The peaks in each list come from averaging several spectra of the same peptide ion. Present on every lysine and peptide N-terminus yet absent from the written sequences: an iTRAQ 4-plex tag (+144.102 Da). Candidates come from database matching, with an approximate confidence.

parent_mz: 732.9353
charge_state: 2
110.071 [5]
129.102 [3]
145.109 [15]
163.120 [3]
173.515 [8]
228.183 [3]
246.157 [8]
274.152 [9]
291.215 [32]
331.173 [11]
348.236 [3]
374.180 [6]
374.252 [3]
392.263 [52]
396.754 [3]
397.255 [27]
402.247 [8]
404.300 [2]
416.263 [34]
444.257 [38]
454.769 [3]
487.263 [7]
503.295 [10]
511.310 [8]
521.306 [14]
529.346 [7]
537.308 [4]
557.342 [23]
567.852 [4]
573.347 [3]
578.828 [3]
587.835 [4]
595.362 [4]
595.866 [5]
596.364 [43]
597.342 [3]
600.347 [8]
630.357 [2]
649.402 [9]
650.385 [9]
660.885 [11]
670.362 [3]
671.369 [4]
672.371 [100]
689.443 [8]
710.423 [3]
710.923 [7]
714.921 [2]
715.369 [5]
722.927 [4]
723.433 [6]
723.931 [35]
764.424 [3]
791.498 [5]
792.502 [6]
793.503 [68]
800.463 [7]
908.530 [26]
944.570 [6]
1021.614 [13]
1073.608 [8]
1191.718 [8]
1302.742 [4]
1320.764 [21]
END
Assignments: y1 +K (291.215), y2 +T (392.263), y3 +E (521.306), y4 +K (793.503), y4^2 (397.255), y5 +D (908.530), y5^2 (454.769), y6 +I (1021.614), y6^2 (511.310), y7^2 +L (567.852), y8 +G (1191.718), y8^2 (596.364), b1 +E (274.152), b2 +G (331.173), b3 +L (444.257), b4 +I (557.342), b5 +D (672.371), b6 +K (944.570), b7 +E (1073.608), b7^2 (537.308), b8^2 +T (587.835), y2-H2O (374.252), y3-H2O (503.295), b8-H2O^2 (578.828), a1 (246.157), a3 (416.263), a4 (529.346), precursor-H2O^2 (723.931), int(KE) (402.247), int(IDKE) (630.357), intact tag (145.109)
Matches:
- EGLIDKETK (0.99)
Backbone bonds with an ion: 8 of 8; Stretches of unproven order: none

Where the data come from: The sample originates from Plasmodium falciparum. Precursors were fragmented using HCD.